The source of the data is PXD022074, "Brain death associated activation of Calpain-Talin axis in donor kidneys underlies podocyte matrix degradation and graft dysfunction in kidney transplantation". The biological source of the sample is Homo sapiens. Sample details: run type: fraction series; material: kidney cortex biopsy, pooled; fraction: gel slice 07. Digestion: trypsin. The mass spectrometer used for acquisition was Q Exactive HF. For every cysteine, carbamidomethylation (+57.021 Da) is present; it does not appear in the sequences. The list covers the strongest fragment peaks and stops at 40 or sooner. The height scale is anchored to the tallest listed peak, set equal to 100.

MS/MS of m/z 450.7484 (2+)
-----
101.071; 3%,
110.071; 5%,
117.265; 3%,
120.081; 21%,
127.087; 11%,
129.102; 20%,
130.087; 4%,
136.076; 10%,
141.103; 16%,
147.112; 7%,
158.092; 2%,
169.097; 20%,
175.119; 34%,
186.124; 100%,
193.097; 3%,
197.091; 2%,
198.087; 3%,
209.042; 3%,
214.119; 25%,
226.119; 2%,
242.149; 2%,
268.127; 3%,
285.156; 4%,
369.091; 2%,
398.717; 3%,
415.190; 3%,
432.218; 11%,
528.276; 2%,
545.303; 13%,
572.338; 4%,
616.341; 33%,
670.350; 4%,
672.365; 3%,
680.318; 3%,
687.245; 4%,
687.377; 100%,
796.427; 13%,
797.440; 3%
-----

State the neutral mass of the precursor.
It is 899.482 Da, since (m/z − 1.00728) × 2 gives that value.

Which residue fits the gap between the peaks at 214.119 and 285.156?
It works out to 71.037, which fits alanine (A) (residue mass 71.037).

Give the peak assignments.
{"175.12": "y1", "432.22": "y3", "545.30": "y4", "616.34": "y5", "687.38": "y6", "214.12": "b2", "285.16": "b3", "158.09": "y1-NH3", "415.19": "y3-NH3", "528.28": "y4-NH3", "670.35": "y6-NH3", "197.09": "b2-NH3", "268.13": "b3-NH3", "186.12": "a2", "242.15": "internal LQ", "101.07": "immonium Q"}

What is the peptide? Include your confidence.
1) NVAALQER (99%)